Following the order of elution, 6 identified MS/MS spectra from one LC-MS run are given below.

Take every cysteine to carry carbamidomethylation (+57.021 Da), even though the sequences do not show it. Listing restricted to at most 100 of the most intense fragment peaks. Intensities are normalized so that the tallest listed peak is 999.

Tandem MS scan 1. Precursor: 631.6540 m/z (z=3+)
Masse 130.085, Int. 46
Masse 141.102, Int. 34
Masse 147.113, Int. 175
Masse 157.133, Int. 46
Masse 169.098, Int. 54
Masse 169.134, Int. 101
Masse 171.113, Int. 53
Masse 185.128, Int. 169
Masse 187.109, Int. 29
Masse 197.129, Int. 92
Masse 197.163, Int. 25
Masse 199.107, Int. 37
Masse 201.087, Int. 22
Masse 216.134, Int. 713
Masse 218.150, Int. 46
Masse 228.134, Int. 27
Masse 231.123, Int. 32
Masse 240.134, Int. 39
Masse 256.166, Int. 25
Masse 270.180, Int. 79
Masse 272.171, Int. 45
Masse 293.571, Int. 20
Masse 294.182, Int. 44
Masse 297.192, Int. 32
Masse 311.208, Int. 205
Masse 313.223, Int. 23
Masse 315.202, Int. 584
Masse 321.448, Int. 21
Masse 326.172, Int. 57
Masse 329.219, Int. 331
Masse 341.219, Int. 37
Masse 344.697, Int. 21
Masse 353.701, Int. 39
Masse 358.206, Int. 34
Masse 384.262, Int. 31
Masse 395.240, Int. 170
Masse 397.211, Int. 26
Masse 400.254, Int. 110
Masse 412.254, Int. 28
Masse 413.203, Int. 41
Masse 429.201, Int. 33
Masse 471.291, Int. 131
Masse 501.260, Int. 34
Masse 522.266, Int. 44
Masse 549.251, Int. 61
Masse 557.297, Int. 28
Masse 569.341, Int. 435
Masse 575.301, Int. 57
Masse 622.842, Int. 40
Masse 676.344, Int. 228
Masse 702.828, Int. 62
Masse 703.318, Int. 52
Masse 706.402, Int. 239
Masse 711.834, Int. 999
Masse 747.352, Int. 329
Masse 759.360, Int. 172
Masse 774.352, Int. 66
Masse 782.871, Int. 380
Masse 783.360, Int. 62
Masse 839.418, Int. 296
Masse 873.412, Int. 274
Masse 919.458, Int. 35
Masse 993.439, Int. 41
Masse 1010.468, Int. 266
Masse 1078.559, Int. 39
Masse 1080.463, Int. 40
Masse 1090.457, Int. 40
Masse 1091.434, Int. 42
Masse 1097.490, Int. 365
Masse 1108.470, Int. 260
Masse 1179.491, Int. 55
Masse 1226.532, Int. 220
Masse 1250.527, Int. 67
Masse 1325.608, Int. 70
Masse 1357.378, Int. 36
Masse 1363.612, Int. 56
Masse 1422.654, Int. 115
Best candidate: SKIAAPVESHNGSNGEPAK (99%)
Bonds covered: 14 of 18
Organism: Sordaria macrospora
Explained peaks:
- y_1 +K, 147.113
- y_2 +A, 218.150
- y_3 +P, 315.202
- y_5 +GE, 501.260
- y_8 +GSN, 759.360
- y_9 +N, 873.412
- y_10 +H, 1010.468
- y_11 +S, 1097.490
- y_11^2, 549.251
- y_12 +E, 1226.532
- y_13 +V, 1325.608
- y_14 +P, 1422.654
- y_14^2, 711.834
- y_15^2 +A, 747.352
- y_16^2 +A, 782.871
- y_17^2 +I, 839.418
- b_2 +SK, 216.134
- b_3 +I, 329.219
- b_4 +A, 400.254
- b_5 +A, 471.291
- y_1-NH3, 130.085
- y_3-H2O, 297.192
- y_10-NH3, 993.439
- y_11-NH3, 1080.463
- y_14-H2O^2, 702.828
- y_14-NH3^2, 703.318
- y_16-NH3^2, 774.352
- b_2-NH3, 199.107
- b_3-H2O, 311.208
- internal AP-CO, 141.102
- internal AP, 169.098
- internal PV-CO, 169.134
- internal PV, 197.129
- internal AAP, 240.134
- internal IAA, 256.166
- internal KIA, 313.223
- internal PVE, 326.172
- internal KIAA, 384.262
- internal APVE, 397.211
- internal PVES, 413.203
Probably co-isolated: IAEDKHPTVPR (2+), giving b_2 185.128, y_2 272.171, b_4 429.201, y_5 569.341, y_6 706.402, y_9 1078.559

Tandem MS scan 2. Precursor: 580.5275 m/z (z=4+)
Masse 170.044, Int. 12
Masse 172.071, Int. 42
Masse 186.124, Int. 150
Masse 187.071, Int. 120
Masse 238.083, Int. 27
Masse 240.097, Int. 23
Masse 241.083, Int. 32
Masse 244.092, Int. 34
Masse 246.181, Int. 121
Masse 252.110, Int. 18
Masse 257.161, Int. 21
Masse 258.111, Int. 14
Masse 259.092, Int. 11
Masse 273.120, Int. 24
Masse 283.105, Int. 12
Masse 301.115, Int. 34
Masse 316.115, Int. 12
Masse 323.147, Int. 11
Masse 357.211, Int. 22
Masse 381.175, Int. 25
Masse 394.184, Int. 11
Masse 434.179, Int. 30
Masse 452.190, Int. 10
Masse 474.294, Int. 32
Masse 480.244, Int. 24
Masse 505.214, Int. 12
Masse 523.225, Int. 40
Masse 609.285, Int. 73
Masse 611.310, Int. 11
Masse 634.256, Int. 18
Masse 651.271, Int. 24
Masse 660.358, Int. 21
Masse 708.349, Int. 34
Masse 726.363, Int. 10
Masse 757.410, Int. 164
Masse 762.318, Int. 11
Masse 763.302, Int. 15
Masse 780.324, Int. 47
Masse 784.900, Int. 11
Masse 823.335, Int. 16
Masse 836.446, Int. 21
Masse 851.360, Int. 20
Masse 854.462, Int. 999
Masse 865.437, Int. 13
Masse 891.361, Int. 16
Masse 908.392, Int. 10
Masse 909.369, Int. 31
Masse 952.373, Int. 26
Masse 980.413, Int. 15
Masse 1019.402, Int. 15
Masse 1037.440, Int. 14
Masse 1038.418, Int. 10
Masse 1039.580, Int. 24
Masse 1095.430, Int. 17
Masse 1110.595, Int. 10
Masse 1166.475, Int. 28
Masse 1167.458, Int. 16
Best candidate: GGGEEGGHAAEQEAGKPPGEVEVK (90%)
Bonds covered: 10 of 23
Organism: Sordaria macrospora
Explained peaks:
- y_2 +VK, 246.181
- y_4 +VE, 474.294
- y_6 +GE, 660.358
- y_7 +P, 757.410
- y_8 +P, 854.462
- y_10 +GK, 1039.580
- b_3 +GGG, 172.071
- b_4 +E, 301.115
- b_10, 823.335
- b_11 +E, 952.373
- y_3-H2O, 357.211
- y_8-H2O, 836.446
- b_4-H2O, 283.105
- a_4, 273.120
- internal GK, 186.124
- internal GE, 187.071
- internal EQ-H2O, 240.097
- internal EE-H2O, 241.083
- internal GGE, 244.092
- internal GGH, 252.110
- internal AGK, 257.161
- internal EQ, 258.111
- internal EE, 259.092
- internal GEE, 316.115
- internal GGHA, 323.147
- internal PPGE, 381.175
- internal PPGEV, 480.244
- internal PPGEVE, 609.285

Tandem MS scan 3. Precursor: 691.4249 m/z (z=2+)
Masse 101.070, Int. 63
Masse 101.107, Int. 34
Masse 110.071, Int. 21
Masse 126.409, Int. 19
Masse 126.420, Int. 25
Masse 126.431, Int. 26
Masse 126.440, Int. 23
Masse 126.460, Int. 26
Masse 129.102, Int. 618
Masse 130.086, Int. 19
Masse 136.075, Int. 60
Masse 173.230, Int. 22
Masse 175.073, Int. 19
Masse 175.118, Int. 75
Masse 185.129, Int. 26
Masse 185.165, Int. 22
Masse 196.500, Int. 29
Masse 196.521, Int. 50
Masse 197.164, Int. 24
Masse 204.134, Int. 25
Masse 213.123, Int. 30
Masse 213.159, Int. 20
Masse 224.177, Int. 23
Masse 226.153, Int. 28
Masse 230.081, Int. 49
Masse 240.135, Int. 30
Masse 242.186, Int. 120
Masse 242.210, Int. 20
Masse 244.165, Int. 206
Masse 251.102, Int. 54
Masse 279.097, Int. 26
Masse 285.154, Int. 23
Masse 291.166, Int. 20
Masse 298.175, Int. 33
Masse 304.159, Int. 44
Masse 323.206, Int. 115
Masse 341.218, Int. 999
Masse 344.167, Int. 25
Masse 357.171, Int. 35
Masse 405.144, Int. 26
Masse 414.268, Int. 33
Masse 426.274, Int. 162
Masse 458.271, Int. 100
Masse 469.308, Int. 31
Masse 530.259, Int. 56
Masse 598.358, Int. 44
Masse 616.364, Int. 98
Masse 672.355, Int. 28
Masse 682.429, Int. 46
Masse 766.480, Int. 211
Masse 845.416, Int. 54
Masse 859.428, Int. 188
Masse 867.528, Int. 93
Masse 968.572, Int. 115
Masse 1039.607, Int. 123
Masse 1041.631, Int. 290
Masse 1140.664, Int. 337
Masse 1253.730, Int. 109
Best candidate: KLTATTPSLKPPK (99%)
Bonds covered: 9 of 12
Organism: Sordaria macrospora
Explained peaks:
- y_2 +PK, 244.165
- y_3 +P, 341.218
- y_4 +K, 469.308
- y_7 +PSL, 766.480
- y_8 +T, 867.528
- y_9 +T, 968.572
- y_10 +A, 1039.607
- y_11 +T, 1140.664
- y_12 +L, 1253.730
- b_2 +KL, 242.186
- b_4 +TA, 414.268
- b_6 +TT, 616.364
- b_10, 1041.631
- y_1-H2O, 129.102
- y_1-NH3, 130.086
- y_2-H2O, 226.153
- y_3-H2O, 323.206
- b_2-H2O, 224.177
- b_6-H2O, 598.358
- a_1, 101.107
- internal PSL, 298.175

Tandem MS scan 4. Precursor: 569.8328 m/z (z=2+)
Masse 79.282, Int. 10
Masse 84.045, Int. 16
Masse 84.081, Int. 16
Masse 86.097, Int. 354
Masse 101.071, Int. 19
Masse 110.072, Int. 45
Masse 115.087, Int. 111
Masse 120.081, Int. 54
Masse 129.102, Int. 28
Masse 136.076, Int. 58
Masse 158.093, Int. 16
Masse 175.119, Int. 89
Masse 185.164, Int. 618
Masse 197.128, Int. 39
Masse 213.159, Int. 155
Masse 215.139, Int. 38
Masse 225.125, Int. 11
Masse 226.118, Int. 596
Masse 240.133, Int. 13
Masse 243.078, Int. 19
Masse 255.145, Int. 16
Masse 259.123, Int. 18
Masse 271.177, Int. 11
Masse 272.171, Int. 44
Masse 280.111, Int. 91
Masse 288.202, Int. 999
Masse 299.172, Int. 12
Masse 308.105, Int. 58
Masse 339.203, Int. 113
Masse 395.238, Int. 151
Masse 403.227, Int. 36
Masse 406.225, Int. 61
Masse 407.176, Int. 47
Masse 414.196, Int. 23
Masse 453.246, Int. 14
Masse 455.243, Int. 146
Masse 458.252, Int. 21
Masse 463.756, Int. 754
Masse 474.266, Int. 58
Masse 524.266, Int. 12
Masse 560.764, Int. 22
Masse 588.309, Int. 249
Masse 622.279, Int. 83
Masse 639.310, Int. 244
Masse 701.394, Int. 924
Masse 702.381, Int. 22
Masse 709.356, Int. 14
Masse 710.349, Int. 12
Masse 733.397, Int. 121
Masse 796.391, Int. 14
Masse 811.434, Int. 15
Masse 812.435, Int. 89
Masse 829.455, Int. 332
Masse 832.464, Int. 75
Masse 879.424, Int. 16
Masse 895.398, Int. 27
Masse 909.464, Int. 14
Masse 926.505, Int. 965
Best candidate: VIPQLNADLR (99%)
Bonds covered: 8 of 9
Organism: Sordaria macrospora
Explained peaks:
- y_1 +R, 175.119
- y_2 +L, 288.202
- y_3 +D, 403.227
- y_4 +A, 474.266
- y_5 +N, 588.309
- y_6 +L, 701.394
- y_7 +Q, 829.455
- y_8 +P, 926.505
- y_8^2, 463.756
- b_2 +VI, 213.159
- y_1-NH3, 158.093
- y_2-NH3, 271.177
- y_7-H2O, 811.434
- y_7-H2O^2, 406.225
- y_8-NH3^2, 455.243
- a_2, 185.164
- internal PQ, 226.118
- internal LNA, 299.172
- internal IPQ, 339.203
- internal LNAD, 414.196
- internal PQLN, 453.246
- internal PQLNAD, 639.310
- Imm-Q-NH3, 84.045
- Imm-L/I, 86.097
- Imm-Q, 101.071

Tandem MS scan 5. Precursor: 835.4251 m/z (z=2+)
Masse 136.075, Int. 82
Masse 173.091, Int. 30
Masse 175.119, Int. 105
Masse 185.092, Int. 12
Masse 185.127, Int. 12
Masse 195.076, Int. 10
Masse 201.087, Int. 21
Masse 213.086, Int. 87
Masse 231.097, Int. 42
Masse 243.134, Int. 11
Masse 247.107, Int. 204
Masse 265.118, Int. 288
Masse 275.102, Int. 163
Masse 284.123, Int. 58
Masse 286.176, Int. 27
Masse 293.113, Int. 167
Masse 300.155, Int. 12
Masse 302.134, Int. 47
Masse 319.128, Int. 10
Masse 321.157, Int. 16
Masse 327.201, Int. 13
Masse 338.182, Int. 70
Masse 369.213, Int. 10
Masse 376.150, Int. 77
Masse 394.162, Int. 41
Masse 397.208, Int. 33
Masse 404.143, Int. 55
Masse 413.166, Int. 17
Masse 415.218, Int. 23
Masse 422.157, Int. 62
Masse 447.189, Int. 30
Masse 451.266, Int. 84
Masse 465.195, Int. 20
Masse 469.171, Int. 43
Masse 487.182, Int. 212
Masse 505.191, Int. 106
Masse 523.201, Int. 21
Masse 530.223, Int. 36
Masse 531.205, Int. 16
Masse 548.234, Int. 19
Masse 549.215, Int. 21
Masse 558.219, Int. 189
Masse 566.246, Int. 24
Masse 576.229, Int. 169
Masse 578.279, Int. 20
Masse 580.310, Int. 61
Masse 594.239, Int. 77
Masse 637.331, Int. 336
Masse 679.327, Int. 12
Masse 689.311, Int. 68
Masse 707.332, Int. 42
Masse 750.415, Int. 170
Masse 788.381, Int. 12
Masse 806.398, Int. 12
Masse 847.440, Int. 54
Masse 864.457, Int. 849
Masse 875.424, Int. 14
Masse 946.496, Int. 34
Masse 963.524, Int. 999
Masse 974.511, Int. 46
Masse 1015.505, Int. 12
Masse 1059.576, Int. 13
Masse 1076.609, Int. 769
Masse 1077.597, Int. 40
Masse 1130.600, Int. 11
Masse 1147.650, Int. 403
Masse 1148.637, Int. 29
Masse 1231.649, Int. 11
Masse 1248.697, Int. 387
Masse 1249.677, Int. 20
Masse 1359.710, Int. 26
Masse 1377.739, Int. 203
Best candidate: EYETALVNLGELYR (99%)
Bonds covered: 12 of 13
Organism: Sordaria macrospora
Explained peaks:
- y_1 +R, 175.119
- y_2 +Y, 338.182
- y_3 +L, 451.266
- y_4 +E, 580.310
- y_5 +G, 637.331
- y_6 +L, 750.415
- y_7 +N, 864.457
- y_8 +V, 963.524
- y_9 +L, 1076.609
- y_10 +A, 1147.650
- y_11 +T, 1248.697
- y_12 +E, 1377.739
- b_2 +EY, 293.113
- b_3 +E, 422.157
- b_4 +T, 523.201
- b_5 +A, 594.239
- b_6 +L, 707.332
- b_7 +V, 806.398
- y_2-NH3, 321.157
- y_7-NH3, 847.440
- y_8-NH3, 946.496
- y_9-NH3, 1059.576
- b_2-H2O, 275.102
- b_3-H2O, 404.143
- b_4-H2O, 505.191
- b_5-H2O, 576.229
- b_6-H2O, 689.311
- b_7-H2O, 788.381
- b_9-H2O, 1015.505
- a_2, 265.118
- a_3, 394.162
- a_5, 566.246
- a_6, 679.327
- internal TA, 173.091
- internal AL, 185.127
- internal ET-H2O, 213.086
- internal ET, 231.097
- internal EL, 243.134
- internal ETA-H2O, 284.123
- internal TAL, 286.176
- internal LGE, 300.155
- internal ETA, 302.134
- internal LVN, 327.201
- internal ETAL, 415.218
- internal YETA, 465.195
- Imm-Y, 136.075

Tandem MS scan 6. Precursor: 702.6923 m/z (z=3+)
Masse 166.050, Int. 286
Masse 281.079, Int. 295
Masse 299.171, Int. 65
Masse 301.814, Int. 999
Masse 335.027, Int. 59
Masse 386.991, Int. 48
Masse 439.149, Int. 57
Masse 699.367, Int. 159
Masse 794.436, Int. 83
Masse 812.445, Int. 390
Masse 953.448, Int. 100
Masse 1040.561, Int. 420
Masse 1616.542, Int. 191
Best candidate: QAVITGELVEIITGATASADM[Oxidation] (90%)
Bonds covered: 6 of 20
Organism: Sordaria macrospora
Explained peaks:
- y_2 +DM[Oxidation], 281.079
- y_4 +SA, 439.149
- b_3 +QAV, 299.171
- b_7, 699.367
- b_8 +L, 812.445
- b_10 +VE, 1040.561
- b_8-H2O, 794.436

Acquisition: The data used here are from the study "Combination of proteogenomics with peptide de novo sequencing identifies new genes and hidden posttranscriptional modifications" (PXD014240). Source organism: Sordaria macrospora. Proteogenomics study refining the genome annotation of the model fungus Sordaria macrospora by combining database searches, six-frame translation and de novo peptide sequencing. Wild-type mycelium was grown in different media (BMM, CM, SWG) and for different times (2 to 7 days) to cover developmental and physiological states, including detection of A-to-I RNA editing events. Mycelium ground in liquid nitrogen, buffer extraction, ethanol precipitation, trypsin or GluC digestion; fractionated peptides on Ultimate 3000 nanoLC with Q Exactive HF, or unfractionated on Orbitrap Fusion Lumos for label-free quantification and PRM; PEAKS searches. Recorded for this sample: strain: R19027 (wild type); genotype: wild type; genome: PRJNA391581; material: mycelium; time: 7 days; medium: BMM liquid medium; method: trypsin digestion, pH 8. Peptides were produced with trypsin as the protease.